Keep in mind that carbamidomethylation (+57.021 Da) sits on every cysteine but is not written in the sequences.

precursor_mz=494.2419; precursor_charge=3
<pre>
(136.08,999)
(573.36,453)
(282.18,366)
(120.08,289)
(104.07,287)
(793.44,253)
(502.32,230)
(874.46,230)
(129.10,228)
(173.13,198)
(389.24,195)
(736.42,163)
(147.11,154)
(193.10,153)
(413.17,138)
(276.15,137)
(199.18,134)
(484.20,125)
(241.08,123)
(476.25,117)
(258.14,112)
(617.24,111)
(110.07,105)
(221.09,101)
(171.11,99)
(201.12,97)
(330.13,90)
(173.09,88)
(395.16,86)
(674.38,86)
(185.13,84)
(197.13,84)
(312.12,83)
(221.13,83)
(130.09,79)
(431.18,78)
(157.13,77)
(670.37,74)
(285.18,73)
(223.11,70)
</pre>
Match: (ac)-ESATADAGYAILEK
Confidence: almost certain, 99%
Other possibilities: -
PTMs: acetylation on the N-terminus
Precursor mass error: -3.7 ppm
Matched intensity: 63%
Bond coverage: 10 of 13
Residues the ladder does not order: E1-A3, A5-D6
Identified fragments:
ion	m/z
y1-18	129.10
y1-17	130.09
imm Y	136.08
y1	147.11
int AI-28	157.13
int AT	173.09
int AI	185.13
int GY-28	193.10
int GY	221.09
b2-18	241.08
y2-18	258.14
y2	276.15
b3-18	312.12
b3	330.13
y3	389.24
b4-18	413.17
b4	431.18
b5-18	484.20
y4	502.32
y5	573.36
b6	617.24
y6	736.42
y7	793.44

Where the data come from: The specimen is from Homo sapiens. Recorded for this sample: strain: A549; material: cells; treatment: TNF-alpha; extract: FLAG-TNF receptor complex pull-down, in-gel digestion; method: SILAC labelling; fraction: 3. Digestion was done with trypsin. The method of fragmentation was HCD.